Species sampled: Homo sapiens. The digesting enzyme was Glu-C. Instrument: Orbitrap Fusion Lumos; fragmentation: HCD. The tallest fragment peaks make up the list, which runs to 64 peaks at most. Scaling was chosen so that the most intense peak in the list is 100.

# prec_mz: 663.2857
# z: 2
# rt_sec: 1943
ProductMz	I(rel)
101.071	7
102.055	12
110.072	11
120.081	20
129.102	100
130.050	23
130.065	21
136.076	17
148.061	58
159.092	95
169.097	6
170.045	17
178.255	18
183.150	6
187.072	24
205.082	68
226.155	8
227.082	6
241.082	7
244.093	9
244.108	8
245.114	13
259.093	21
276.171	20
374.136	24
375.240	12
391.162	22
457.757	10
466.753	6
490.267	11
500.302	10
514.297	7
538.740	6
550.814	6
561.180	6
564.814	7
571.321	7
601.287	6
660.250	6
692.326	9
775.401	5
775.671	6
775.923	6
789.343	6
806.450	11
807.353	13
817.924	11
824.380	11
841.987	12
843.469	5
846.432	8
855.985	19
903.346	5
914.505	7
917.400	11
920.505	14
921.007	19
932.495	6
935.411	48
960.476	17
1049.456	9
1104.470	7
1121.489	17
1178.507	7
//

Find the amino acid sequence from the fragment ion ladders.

With a charge of 2+, the precursor at m/z 663.2857 amounts to 1324.557 Da as a neutral molecule.

The y ions, taken from the C-terminus, build up from water plus a proton (19.018):
y1 148.061: +129.043 = E
y2 205.082: +57.021 = G
y3 391.162: +186.080 = W
What remains between the final y ion and the whole peptide (MH+)? 934.40 = a stretch that the mass alone does not identify

Starting from a proton (1.007), the b series reads from the N-terminus:
b2 276.171: +275.164 = a gap (could be F + K, in either order)
b3 375.240: +99.069 = V
b4 490.267: +115.027 = D
b6 692.326: +202.059 = a gap (could be A + M, or D + S, in either order)
b7 807.353: +115.027 = D
b8 935.411: +128.058 = Q
b9 1121.489: +186.078 = W
b10 1178.507: +57.018 = G
How far from the last b ion to MH+ minus water? 129.05 = E

Putting the steps together: <275.164>VD<202.059>DQWGE. This is not a full sequence.

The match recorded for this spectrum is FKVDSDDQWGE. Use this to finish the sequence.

275.164 Da is FK, whose residues add up to 275.163.
202.059 Da is SD, whose residues add up to 202.059.
Calculated mass 1324.557 Da; observed 1324.557 Da.

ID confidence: secure, 99%
Identified fragments: imm. Q = 101.071, imm. E = 102.055, imm. F = 120.081, y1-H2O = 130.050, y1 = 148.061, imm. W = 159.092, y2-H2O = 187.072, y2 = 205.082, int. DQ = 244.093, int. WG = 244.108, b2 = 276.171, b3 = 375.240, y3 = 391.162, b4 = 490.267, b6 = 692.326, b7-H2O = 789.343, b7 = 807.353, b8-H2O = 917.400, b8 = 935.411, b9-NH3 = 1104.470, b9 = 1121.489, b10 = 1178.507